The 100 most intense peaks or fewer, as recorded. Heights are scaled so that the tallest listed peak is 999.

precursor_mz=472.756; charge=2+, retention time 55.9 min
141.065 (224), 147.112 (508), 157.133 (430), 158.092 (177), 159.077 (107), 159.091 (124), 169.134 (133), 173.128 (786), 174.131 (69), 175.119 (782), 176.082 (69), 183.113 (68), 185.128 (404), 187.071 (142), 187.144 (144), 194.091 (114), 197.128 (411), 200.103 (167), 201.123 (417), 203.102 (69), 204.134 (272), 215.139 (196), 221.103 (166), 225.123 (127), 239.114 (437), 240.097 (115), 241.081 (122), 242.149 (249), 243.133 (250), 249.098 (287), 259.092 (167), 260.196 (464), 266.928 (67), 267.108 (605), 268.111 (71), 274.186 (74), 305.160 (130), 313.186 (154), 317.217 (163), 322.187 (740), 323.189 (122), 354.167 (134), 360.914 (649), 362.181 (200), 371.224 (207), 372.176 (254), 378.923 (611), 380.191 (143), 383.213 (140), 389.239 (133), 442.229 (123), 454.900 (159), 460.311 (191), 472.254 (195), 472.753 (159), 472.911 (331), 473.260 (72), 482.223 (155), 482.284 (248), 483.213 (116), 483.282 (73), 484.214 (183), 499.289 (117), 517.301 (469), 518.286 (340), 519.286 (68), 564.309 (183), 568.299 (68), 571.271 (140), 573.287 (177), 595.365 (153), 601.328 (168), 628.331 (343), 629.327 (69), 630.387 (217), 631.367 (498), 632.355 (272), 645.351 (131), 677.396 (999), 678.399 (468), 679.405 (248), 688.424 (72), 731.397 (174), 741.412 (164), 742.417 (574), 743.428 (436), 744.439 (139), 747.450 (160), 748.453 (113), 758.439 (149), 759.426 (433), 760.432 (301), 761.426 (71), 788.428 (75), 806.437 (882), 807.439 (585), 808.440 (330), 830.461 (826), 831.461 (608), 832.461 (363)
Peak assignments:
- y(1), 147.11
- y(2), 204.13
- y(3), 317.22
- y(5), 517.30
- y(6), 645.35
- y(7), 758.44
- b(2), 187.07
- y(4)-NH3, 371.22
- y(5)-H2O, 499.29
- y(6)-NH3, 628.33
- y(7)-NH3, 741.41
- a(2), 159.08
- parent²⁺, 472.75
Possible identities:
  ADLQEALGK [very likely]
Molecular formula: C40H69N11O15; Bonds covered: 6 of 8; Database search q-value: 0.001; Precursor neutral mass: 943.497 Da
Likely also present: IAQLEEIK (2+), giving b(2) 185.13, y(2) 260.20, b(3) 313.19, y(3) 389.24, y(5) 631.37, y(6) 759.43, y(7) 830.46

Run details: Sample organism: Rattus norvegicus. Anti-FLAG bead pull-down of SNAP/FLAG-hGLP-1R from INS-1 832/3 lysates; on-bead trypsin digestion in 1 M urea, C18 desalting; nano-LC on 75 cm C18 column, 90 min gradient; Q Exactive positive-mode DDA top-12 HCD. Recorded for this sample: material: beta cell line (insulinoma cells); extract: anti-FLAG co-immunoprecipitate, on-bead tryptic digest. The digestion used trypsin. Instrument and fragmentation method: Q Exactive, HCD.